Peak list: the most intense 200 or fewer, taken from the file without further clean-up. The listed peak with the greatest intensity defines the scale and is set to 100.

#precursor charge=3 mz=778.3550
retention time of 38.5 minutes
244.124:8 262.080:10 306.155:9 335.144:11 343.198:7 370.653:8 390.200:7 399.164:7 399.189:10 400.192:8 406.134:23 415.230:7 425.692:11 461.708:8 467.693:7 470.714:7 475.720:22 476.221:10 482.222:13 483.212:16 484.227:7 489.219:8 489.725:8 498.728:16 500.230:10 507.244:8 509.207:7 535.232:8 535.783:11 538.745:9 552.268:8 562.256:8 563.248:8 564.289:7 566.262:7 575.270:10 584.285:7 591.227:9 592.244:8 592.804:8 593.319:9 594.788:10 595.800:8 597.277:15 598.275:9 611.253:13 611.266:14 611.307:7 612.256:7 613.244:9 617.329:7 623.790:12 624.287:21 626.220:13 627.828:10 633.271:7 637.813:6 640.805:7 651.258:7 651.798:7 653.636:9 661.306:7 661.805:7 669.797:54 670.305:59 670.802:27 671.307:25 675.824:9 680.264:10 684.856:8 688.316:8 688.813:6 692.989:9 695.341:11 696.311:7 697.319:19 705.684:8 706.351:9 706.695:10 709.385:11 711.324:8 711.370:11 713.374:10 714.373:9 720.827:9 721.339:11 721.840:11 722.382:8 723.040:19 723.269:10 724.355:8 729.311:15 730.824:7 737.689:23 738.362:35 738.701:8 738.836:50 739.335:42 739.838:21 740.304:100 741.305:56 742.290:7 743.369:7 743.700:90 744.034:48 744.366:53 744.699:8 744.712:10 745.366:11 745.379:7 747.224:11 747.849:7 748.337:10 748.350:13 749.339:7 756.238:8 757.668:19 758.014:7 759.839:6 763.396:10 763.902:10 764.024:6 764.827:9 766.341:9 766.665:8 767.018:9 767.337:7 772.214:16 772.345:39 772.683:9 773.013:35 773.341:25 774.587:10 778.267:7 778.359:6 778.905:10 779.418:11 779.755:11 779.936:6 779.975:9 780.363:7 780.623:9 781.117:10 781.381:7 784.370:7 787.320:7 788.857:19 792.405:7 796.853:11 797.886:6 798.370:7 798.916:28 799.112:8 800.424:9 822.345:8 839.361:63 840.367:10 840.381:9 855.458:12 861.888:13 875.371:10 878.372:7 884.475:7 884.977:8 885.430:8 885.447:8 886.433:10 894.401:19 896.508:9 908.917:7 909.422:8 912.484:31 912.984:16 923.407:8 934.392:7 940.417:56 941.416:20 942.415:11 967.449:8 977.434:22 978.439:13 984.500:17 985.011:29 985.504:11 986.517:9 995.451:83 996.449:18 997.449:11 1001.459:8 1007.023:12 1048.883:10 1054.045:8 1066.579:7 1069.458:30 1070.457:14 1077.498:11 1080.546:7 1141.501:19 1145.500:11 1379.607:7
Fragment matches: 244.124 b3, 335.144 y2, 370.653 y5^2+, 399.189 internal PTAE, 461.708 y7-H2O^2+, 470.714 y7^2+, 482.222 y3, 489.219 b10-H2O^2+, 489.725 b10-H2O^2+ isotope, 500.230 internal PTAET, 535.232 y8^2+, 592.244 b6-H2O, 597.277 b12^2+, 611.266 y4, 623.790 b13-H2O^2+, 624.287 b13-NH3^2+, 669.797 y11^2+, 670.305 y11^2+ isotope, 670.802 y11^2+ 2nd isotope, 671.307 y11^2+ 3rd isotope, 688.316 b14-H2O^2+, 688.813 b14-H2O^2+ isotope, 697.319 b14^2+, 711.324 y12-H2O^2+, 723.269 y5-NH3, 738.836 b15-H2O^2+, 739.335 b15-H2O^2+ isotope, 739.838 b15-H2O^2+ 2nd isotope, 740.304 y5, 741.305 y5 isotope, 747.849 b15^2+, 748.350 b15^2+ isotope, 772.345 parent-H2O^3+, 772.683 parent-H2O^3+ isotope, 780.363 b8, 788.857 b16-NH3^2+, 796.853 y14-H2O^2+, 822.345 y6-NH3, 839.361 y6, 840.367 y6 isotope, 861.888 b17^2+, 894.401 b9, 923.407 y7-NH3, 940.417 y7, 941.416 y7 isotope, 942.415 y7 2nd isotope, 977.434 b10-H2O, 978.439 b10-H2O isotope, 995.451 b10, 996.449 b10 isotope, 997.449 b10 2nd isotope, 1069.458 y8, 1070.457 y8 isotope
Matches:
* VSGNHDIGNTPTAETVEEFC[Carbamidomethyl]R - 99%
Calculated mass: 2332.0390 Da
Mass error: +1.8 ppm
Protein's organism: Homo sapiens
Neutral mass: 2332.043 Da
Residues the ladder does not order: V1-G3, N4-G8, P11-T12, C20-R21

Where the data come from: The sample originates from Homo sapiens. Peptides were produced with trypsin as the protease. Instrument | autoflex.